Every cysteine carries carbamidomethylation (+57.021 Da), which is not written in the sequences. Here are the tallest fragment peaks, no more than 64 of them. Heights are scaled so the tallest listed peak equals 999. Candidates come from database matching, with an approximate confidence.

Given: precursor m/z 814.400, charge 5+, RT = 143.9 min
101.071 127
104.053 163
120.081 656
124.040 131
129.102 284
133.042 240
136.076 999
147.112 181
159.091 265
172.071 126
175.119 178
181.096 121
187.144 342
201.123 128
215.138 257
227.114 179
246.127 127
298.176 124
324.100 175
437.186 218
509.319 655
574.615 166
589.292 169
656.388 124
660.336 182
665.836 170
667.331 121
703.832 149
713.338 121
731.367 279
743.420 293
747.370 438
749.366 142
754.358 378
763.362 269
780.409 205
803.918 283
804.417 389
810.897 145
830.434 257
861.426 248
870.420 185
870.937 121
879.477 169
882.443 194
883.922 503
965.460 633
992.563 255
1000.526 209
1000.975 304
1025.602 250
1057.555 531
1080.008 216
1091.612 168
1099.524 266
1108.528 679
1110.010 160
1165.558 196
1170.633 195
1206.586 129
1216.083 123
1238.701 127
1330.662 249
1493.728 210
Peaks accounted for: 136.08 Imm-Y | 1108.53 y19^2 | 120.08 Imm-F | 509.32 y4 | 965.46 y15^2 | 1057.56 y9 | 883.92 y14^2 | 747.37 y12^2 | 804.42 y13^2+i | 754.36 b14-H2O^2 | 187.14 internal-LT-CO | 1000.98 y16^2 | 743.42 y6 | 129.10 y1-H2O | 803.92 y13^2 | 763.36 b14^2 | 1099.52 y19-H2O^2 | 159.09 Imm-W | 215.14 internal-LT | 1330.66 y11 | 861.43 b16-H2O^2 | 133.04 Imm-C(cam) | 437.19 internal-YCL | 1080.01 y18^2 | 1493.73 y12 | 1000.53 y8 | 1170.63 y10 | 870.42 b16^2 | 147.11 y1 | 324.10 internal-YC | 665.84 y11^2 | 104.05 Imm-M | 703.83 b13-H2O^2 | 810.90 b15-H2O^2 | 1206.59 y21-H2O^2 | 172.07 b3 | 656.39 y5
Candidate: GGGMDNVLYRLTM(+15.99)TLTLGGTAYCLYCLGWASFPHKK
ID confidence: moderate, 70%
Alternative assignments: GGGM(+15.99)DNVLYRLTMTLTLGGTAYCLYCLGWASFPHKK - very weak, 30%
The fragments leave the site open.
Source protein: Cytochrome c oxidase subunit 7A1, mitochondrial (Cox7a1, P56392) | Position in protein: 45-80 | Measured neutral mass: 4066.964 Da

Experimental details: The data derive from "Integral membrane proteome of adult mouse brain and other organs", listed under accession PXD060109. This one is from Mus musculus. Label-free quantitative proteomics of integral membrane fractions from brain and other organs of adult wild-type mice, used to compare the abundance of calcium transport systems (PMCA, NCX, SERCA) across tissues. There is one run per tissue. Membrane preparations extracted with 100 mM Na2CO3 pH 11, pellets solubilized in ComplexioLyte91, short SDS-PAGE, in-gel tryptic digestion; nanoLC C18 reversed-phase, LTQ Orbitrap XL (also Q Exactive HF-X), label-free quantification. Digestion protease: trypsin.